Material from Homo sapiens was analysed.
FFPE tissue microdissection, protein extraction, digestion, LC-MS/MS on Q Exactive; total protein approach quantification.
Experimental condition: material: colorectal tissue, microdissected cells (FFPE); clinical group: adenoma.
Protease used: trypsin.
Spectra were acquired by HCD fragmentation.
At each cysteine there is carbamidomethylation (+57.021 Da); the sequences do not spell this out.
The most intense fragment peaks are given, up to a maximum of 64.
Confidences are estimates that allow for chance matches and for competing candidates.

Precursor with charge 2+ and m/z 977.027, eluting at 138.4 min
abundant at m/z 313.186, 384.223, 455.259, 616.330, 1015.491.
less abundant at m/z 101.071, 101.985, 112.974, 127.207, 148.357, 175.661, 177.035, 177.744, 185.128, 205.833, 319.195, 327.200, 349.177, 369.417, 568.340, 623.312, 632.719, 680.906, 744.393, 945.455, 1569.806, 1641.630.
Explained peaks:
319.195 y(3) +TAK
616.330 y(6) +PEA
744.393 y(7) +Q
1015.491 y(10) +AEA
185.128 b(2) +AL
313.186 b(3) +Q
384.223 b(4) +A
455.259 b(5) +A
568.340 b(6) +I
101.071 Imm-Q
Best hit: ALQAAIQQLAEAQPEATAK as its M+1 isotope
ID confidence: strong
Modifications: none
Intensity explained: 66%
Source protein: Stalled ribosome sensor GCN1 (GCN1, Q92616)
Location: 69-87
Taxon: Homo sapiens
Residues whose order the peaks leave open: A1-L2, Q7-L9, A10-A12, P14-A16, T17-K19